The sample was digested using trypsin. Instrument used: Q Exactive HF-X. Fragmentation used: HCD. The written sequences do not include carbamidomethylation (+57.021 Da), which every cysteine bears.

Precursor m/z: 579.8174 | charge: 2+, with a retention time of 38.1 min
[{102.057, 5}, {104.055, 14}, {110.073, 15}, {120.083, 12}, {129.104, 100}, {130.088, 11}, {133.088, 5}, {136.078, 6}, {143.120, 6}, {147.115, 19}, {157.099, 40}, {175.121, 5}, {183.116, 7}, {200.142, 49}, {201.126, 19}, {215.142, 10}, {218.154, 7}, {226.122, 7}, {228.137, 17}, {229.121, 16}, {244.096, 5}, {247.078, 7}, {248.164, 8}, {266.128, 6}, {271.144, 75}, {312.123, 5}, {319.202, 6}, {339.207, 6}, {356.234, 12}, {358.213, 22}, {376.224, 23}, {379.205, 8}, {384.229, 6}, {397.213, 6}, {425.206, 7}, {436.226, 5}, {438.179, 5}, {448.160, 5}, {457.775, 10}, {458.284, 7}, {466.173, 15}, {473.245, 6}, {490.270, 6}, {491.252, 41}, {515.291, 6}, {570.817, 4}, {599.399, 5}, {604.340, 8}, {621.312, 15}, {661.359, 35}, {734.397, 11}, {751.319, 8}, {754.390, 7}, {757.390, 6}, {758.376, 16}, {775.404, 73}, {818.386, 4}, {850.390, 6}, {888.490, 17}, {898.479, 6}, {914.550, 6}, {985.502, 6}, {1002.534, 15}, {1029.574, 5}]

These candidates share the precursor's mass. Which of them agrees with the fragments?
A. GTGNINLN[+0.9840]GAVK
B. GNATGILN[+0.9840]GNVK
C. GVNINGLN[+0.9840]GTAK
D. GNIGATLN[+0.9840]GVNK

C, peptide GVNINGLN[+0.9840]GTAK.

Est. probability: 0.98
Ions assigned: 147.12 [y1], 218.15 [y2], 319.20 [y3], 376.22 [y4], 491.25 [y5], 604.34 [y6], 661.36 [y7], 775.40 [y8], 888.49 [y9], 1002.53 [y10], 157.10 [b2], 271.14 [b3], 384.23 [b4], 130.09 [y1-NH3], 200.14 [y2-H2O], 201.13 [y2-NH3], 358.21 [y4-H2O], 473.25 [y5-H2O], 757.39 [y8-H2O], 758.38 [y8-NH3], 379.21 [y8-H2O++], 985.50 [y10-NH3], 129.10 [a2], 356.23 [a4], 570.82 [prec-H2O++], 228.14 [int NI], 229.12 [int LN[+0.9840]]